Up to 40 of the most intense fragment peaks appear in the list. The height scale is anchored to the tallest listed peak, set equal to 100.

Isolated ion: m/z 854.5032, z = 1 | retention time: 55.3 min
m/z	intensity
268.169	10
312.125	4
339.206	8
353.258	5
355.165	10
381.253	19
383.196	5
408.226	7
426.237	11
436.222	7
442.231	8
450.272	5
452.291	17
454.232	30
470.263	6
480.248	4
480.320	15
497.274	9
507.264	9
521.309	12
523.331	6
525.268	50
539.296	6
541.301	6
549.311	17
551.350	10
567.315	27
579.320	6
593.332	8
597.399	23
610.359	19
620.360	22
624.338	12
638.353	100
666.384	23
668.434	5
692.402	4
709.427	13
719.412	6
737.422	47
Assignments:
mz,ion
597.399,y6
668.434,y7 +A
355.165,b4
454.232,b5 +V
525.268,b6 +A
638.353,b7 +L
737.422,b8 +V
436.222,b5-H2O
719.412,b8-H2O
426.237,a5
497.274,a6
610.359,a7
709.427,a8
268.169,int. APV
339.206,int. APVA
381.253,int. PVAL
383.196,int. DAPV
480.320,int. PVALV
Putative peptide: ADAPVALVV (almost certain, 99%)
Modified residues: none | Mass error: +5.9 ppm | Bonds covered: 7 of 8 | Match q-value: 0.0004 | Species: Homo sapiens

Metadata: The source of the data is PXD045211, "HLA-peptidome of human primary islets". The analysed material came from Homo sapiens. The spectra come from peptides that were not subjected to protease digestion. Measured on timsTOF SCP.